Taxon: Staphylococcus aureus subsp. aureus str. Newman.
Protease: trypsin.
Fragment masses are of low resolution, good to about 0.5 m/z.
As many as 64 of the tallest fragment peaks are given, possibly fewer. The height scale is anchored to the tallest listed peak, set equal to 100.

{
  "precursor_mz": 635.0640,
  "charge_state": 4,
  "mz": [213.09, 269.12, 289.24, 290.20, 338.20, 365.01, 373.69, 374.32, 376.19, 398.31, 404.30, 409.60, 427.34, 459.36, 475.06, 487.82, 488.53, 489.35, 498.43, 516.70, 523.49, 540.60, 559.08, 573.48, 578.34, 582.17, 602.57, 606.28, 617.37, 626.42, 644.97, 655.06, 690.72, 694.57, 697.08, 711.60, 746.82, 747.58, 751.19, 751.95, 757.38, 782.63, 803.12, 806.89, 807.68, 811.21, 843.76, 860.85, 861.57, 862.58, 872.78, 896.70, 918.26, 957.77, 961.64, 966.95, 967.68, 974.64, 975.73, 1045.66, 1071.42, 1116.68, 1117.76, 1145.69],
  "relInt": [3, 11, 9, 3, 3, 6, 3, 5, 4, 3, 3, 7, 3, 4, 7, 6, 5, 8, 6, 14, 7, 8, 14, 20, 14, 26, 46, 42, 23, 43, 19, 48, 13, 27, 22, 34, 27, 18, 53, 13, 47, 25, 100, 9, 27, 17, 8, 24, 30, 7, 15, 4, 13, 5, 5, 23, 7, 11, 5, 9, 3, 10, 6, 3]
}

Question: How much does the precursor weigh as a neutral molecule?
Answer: Using (m/z − 1.00728) × 4, the mass is 2536.227 Da.

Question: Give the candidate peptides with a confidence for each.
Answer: MHEAHPDVDIYIAALDEKLNDK [very strong, 99%]

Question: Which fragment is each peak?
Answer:
b2 269.12
y3 376.19
b3 398.31
y8²⁺ 487.82
y4 489.35
b9²⁺ 516.70
y9²⁺ 523.49
y10²⁺ 559.08
b10²⁺ 573.48
a5 578.34
b5 606.28
y5 617.37
y17³⁺ 644.97
b11²⁺ 655.06
y18³⁺ 690.72
y12²⁺ 697.08
b12²⁺ 711.60
y20³⁺ 757.38
b14²⁺ 782.63
y21³⁺ 803.12
y14²⁺ 811.21
y15²⁺ 860.85
y7 861.57
y7 M+1 862.58
b16²⁺ 896.70
y16²⁺ 918.26
y17²⁺ 966.95
y8 974.64
y8 M+1 975.73
y9 1045.66
y10 1116.68
y10 M+1 1117.76
b10 1145.69

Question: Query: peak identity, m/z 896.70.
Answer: m/z 896.70 represents b16²⁺, namely the first 16 residues (MHEAHPDVDIYIAALD), charge 2+.

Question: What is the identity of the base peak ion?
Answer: The peak at m/z 803.12 is y21³⁺: the last 21 residues (HEAHPDVDIYIAALDEKLNDK), charge 3+.